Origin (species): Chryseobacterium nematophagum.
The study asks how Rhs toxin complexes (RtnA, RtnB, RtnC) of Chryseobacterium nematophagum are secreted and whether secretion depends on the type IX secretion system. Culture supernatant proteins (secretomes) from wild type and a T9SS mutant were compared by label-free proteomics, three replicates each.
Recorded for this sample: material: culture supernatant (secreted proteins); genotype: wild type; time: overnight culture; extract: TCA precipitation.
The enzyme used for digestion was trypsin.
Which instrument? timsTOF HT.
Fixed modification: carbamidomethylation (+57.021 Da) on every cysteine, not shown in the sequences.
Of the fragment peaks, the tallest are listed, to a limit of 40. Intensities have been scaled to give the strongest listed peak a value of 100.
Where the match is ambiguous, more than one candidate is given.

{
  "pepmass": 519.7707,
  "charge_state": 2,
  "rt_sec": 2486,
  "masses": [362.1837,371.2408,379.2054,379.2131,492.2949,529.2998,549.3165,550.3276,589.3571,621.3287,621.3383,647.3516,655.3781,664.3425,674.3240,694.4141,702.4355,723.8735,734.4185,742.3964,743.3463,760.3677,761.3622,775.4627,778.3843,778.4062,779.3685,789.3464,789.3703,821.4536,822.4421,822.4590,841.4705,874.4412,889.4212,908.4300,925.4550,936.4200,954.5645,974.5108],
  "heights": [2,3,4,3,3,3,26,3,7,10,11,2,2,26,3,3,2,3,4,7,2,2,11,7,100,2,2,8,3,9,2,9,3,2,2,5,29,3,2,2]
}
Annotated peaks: y3+ (379.21), y4+ (492.29), y5+ (549.32), y6+ (664.34), y7+ (778.38), y8+ (925.46), y3-NH3+ (362.18), y7-H2O+ (760.37), y7-NH3+ (761.36), y8-NH3+ (908.43)
Peptide matches: {"LFNDGLGFR": 0.99}
Mods: none
Formula: C48H71N13O13
Backbone bonds with an ion: 6 of 8
Neutral mass: 1037.527 Da